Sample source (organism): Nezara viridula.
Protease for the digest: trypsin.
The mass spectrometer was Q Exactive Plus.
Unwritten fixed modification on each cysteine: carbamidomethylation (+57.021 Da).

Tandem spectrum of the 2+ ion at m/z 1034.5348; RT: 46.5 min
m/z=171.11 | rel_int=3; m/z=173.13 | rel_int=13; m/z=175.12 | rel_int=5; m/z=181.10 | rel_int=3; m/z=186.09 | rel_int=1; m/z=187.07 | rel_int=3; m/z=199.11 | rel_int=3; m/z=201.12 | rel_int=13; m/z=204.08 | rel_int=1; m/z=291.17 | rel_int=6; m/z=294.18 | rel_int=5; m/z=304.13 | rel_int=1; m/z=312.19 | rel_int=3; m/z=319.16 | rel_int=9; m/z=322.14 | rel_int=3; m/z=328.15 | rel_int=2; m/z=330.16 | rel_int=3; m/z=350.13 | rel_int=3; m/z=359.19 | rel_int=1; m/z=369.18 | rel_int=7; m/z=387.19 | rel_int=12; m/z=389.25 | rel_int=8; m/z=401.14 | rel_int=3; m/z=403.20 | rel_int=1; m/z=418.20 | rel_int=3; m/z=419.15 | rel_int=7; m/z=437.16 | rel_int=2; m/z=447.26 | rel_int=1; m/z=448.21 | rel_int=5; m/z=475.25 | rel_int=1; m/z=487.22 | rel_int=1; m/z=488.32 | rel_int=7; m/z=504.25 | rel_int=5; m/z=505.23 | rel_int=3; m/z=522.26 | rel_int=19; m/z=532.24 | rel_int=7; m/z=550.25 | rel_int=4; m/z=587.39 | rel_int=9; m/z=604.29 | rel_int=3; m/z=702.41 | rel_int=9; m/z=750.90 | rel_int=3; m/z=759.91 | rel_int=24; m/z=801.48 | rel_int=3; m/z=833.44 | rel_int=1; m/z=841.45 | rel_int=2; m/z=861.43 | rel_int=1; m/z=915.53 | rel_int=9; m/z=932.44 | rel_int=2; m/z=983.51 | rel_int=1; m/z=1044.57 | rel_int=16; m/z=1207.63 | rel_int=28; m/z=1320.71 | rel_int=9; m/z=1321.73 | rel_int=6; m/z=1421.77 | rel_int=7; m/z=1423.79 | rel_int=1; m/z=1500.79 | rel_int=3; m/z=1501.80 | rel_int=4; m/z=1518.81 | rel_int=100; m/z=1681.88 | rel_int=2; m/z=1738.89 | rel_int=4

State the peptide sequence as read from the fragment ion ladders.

The uncharged mass of the precursor at m/z 1034.5348 (2+) is 2067.055 Da.

y series, C-terminal residue first, counted from water plus a proton (19.018):
y1 175.12: +156.10 = R
y3 389.25: +214.13 = a gap that fits L/I + T (order open)
y4 488.32: +99.07 = V
y5 587.39: +99.07 = V
y6 702.41: +115.02 = D
y7 801.48: +99.07 = V
y8 915.53: +114.05 = N
y9 1044.57: +129.04 = E
y10 1207.63: +163.06 = Y
y11 1320.71: +113.08 = L/I
y12 1421.77: +101.06 = T
y13 1518.81: +97.04 = P
y14 1681.88: +163.07 = Y
y15 1738.89: +57.01 = G
Going from the last y ion to the whole peptide (MH+): 329.17 = a gap, left open

b-ion ladder, read starting at the N-terminus, from a single proton (1.007):
b2 201.12: +200.11 = a gap that fits L/I + S, or T + V (order open)
b3 330.16: +129.04 = E
b4 387.19: +57.03 = G
b5 550.25: +163.06 = Y
b? 861.43: +311.18 = a gap, left open

From these steps alone: <200.11>EGYPTLYENVDVV<214.13>R. Mass does not tell L from I, so L stands for either.

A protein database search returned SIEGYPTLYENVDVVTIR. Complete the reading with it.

SI weighs 200.116, for the gap of 200.11.
TI weighs 214.132, for the gap of 214.13.
The whole peptide comes to 2067.052 Da, against 2067.055 measured.

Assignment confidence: almost certain, 99%
Matched peaks:
int(PT-CO) 171.11
a2 173.13
y1 175.12
int(PT-H2O) 181.10
int(EG) 187.07
int(PT) 199.11
b2 201.12
int(PTL-H2O) 294.18
int(PTL) 312.19
b3 330.16
int(EGY) 350.13
a4 359.19
b4-H2O 369.18
b4 387.19
y3 389.25
int(YPTL) 475.25
y4 488.32
a5 522.26
b5-H2O 532.24
b5 550.25
y5 587.39
int(PTLYE) 604.29
y6 702.41
y13-H2O 2+ 750.90
y13 2+ 759.91
y7 801.48
a8 833.44
y14 2+ 841.45
b8 861.43
y8 915.53
y9 1044.57
y10 1207.63
y11 1320.71
y12 1421.77
y13-H2O 1500.79
y13-NH3 1501.80
y13 1518.81
y14 1681.88
y15 1738.89